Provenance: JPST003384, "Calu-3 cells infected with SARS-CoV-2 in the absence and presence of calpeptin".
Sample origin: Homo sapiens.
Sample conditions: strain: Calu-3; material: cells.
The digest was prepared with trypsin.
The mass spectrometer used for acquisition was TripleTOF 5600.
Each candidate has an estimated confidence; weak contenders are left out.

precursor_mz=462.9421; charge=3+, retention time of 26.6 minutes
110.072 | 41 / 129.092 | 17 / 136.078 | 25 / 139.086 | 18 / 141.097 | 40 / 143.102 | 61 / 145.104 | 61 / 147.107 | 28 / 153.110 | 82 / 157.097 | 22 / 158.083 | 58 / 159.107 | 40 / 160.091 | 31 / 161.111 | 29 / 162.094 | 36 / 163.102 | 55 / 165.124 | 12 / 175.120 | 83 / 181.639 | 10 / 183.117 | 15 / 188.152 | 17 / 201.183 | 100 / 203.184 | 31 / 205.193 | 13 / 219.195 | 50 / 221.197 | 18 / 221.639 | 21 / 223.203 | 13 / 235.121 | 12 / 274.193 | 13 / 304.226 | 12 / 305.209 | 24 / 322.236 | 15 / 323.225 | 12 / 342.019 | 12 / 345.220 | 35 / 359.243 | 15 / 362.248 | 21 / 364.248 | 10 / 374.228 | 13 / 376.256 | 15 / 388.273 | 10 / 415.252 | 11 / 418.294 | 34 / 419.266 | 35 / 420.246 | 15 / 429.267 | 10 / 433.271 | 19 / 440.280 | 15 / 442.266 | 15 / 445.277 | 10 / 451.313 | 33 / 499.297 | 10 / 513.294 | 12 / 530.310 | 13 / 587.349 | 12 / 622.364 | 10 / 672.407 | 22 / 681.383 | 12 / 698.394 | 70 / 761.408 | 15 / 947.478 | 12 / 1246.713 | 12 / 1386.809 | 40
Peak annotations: 175.120: y1 +R, 274.193: y2 +V, 530.310: y4 +QQ, 698.394: y6 +PA, 418.294: b1 +[+304.2054]-L, 345.220: b3 2+ +RD, 429.267: b5 2+ +PA, 681.383: y6-NH3, 672.407: b3-NH3
Rank 1: [+304.2054]-LRDPAQQVR
Match probability: 0.95
Precursor error: -0.1 ppm
Explained intensity: 17%
Bonds covered: 5 of 8
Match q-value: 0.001
Protein's organism: Homo sapiens
Order not fixed by the main ion series: R2-D3, P4-A5